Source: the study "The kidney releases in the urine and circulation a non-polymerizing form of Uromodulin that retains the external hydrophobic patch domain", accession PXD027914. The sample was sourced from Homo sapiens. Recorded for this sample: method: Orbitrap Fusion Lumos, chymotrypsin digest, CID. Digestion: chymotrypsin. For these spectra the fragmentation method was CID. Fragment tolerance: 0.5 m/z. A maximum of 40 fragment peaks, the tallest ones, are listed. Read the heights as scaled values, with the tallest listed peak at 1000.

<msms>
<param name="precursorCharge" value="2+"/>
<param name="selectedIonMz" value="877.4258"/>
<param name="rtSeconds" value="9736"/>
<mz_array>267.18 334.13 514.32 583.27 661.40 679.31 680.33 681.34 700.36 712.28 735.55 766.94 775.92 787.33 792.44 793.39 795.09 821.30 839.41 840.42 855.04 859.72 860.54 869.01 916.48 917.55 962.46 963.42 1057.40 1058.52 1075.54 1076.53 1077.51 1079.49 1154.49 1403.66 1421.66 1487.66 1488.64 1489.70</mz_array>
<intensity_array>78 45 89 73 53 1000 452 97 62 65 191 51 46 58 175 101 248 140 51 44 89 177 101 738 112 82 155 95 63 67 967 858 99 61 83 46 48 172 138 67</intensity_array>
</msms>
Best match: AVGC[Carbamidomethyl]LAQDFLPDSITF
ID confidence: highly likely, 90%
Lower-ranked matches: nothing close
Chemical formula: C79H120N18O25S; Bond coverage: 4 of 15; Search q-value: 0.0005; Measured neutral mass: 1752.837 Da; Peptide ends: one end was not made by the enzyme; Order not fixed by the main ion series: A1-Q7, D8-F9, P11-I14, T15-F16
Fragment assignments:
m/z 679.31: y6
m/z 1075.54: b10
m/z 680.33: y6 isotope
m/z 792.44: y7
m/z 1487.66: b14
m/z 962.46: b9
m/z 1488.64: b14 isotope
m/z 793.39: y7 isotope
m/z 963.42: b9 isotope
m/z 1154.49: b11-H2O
m/z 267.18: y2
m/z 1058.52: b10-NH3
m/z 1057.40: b10-H2O
m/z 700.36: b7
m/z 787.33: a8
m/z 661.40: y6-H2O